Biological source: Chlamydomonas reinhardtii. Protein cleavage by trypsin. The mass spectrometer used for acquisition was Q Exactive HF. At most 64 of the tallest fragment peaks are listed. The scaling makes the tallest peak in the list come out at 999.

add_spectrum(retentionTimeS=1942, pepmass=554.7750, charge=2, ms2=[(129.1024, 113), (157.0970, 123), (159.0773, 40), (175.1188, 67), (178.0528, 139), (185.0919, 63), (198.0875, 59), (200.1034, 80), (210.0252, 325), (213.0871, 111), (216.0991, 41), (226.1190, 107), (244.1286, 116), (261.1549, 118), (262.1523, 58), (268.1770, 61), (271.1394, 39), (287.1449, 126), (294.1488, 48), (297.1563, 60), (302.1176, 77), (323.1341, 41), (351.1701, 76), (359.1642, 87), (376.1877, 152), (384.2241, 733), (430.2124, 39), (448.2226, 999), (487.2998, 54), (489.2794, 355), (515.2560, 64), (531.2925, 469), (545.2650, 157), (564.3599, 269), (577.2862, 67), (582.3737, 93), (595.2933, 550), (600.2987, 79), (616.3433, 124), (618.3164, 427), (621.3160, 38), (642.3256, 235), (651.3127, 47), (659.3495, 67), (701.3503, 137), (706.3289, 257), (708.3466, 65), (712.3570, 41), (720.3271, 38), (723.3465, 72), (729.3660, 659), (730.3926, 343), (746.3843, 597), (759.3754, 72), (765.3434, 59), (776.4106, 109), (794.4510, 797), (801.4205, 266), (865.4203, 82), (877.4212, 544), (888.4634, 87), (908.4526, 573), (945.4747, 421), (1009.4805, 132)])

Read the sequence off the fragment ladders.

The precursor, m/z 554.7750 with charge state 2+, has neutral mass 1107.535 Da.

Beginning at water plus a proton (19.018), read the y ions from the C-terminus:
y2 294.1488: +275.1310 = possibly F + Q, or K + M(+15.99)
y3 351.1701: +57.0213 = G
y4 448.2226: +97.0525 = P
y5 595.2933: +147.0707 = F
y6 723.3465: +128.0532 = Q
y8 865.4203: +142.0738 = maybe A + A
y10 1009.4805: +144.0602 = possibly G + S
Going from the last y ion to the whole peptide (MH+): 99.06 = V

b series, N-terminal end first, starting from the mass of a proton (1.007):
b(n) 157.0970: +156.0897 = possibly R, or G + V
b(n) 244.1286: +87.0316 = S

b 157.0970 plus y 1009.4805 differs from the neutral mass plus two protons by 57.03 = G

These steps get as far as VGS(142.0738 Da)QFPG(275.1310 Da), leaving the gaps open.

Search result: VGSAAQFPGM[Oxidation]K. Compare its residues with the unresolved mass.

142.0738 Da is AA, whose residues add up to 142.074.
275.1310 Da is M[Oxidation]K, whose residues add up to 275.130.
Peptide mass: 1107.538 Da (calculated).

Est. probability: 99%
Fragment matches:
y2	294.15
y3	351.17
y4	448.22
y5	595.29
y6	723.35
y8	865.42
y10	1009.48
b2	157.10
b3	244.13
y4-64	384.22
y4-18	430.21
y5-64	531.29
y6-64	659.35
y6-17	706.33
y7-64	730.39
y8-64	801.42
y9-64	888.46
y10-64	945.47
b3-18	226.12
b4-18	297.16
a2	129.10
internal GSA-18	198.09
internal GSA	216.10
internal AAQ	271.14
internal PGM[Oxidation]	302.12